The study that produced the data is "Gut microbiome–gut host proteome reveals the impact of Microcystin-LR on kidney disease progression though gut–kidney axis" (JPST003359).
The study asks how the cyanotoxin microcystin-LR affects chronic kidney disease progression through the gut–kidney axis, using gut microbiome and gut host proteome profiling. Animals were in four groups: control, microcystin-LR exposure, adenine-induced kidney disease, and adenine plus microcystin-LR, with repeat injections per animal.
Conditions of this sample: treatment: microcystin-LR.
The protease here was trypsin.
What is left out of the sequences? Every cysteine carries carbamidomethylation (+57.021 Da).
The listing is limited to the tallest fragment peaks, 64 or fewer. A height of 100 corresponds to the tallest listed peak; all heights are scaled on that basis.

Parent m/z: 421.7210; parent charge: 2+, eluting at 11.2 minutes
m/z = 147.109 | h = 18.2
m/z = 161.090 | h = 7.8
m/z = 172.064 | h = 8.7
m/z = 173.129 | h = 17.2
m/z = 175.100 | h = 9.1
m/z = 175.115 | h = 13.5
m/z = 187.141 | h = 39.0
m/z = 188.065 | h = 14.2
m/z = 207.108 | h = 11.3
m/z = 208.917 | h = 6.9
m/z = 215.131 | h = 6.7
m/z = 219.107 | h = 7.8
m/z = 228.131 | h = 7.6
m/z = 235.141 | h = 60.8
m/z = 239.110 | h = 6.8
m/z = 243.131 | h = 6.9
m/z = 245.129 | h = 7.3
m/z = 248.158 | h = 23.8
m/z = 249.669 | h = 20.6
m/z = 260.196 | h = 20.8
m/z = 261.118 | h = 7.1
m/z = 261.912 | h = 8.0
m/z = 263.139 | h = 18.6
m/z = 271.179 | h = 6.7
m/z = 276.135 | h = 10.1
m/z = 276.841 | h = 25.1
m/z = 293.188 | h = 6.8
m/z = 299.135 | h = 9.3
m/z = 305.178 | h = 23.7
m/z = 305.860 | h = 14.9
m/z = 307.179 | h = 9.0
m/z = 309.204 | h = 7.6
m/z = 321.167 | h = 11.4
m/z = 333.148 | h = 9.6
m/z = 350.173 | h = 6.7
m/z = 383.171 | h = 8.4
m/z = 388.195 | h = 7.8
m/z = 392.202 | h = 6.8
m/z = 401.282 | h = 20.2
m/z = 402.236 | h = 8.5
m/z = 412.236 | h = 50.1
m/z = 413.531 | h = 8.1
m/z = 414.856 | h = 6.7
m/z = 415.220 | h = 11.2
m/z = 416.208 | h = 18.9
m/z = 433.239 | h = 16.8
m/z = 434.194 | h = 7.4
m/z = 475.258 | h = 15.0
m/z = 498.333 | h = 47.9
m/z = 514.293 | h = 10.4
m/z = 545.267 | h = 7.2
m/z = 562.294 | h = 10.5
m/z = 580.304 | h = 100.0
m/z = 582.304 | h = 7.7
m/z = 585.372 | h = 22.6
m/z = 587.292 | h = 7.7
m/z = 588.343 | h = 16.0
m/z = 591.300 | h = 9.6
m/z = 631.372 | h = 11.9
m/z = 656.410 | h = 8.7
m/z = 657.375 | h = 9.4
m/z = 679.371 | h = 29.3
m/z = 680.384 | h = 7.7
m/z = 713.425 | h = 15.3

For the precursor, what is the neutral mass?
841.427 Da, which is the difference m/z − 1.00728 multiplied by 2.

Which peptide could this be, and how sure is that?
YVFQGTK
Estimated confidence: almost certain, 98%

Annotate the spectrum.
y(1) at 147.109, a(2) at 235.141, b(2)-H2O at 245.129, y(2) at 248.158, b(2) at 263.139, y(3) at 305.178, y(4)-H2O at 415.220, y(4)-NH3 at 416.208, y(4) at 433.239, y(5)-H2O at 562.294, y(5) at 580.304, y(6) at 679.371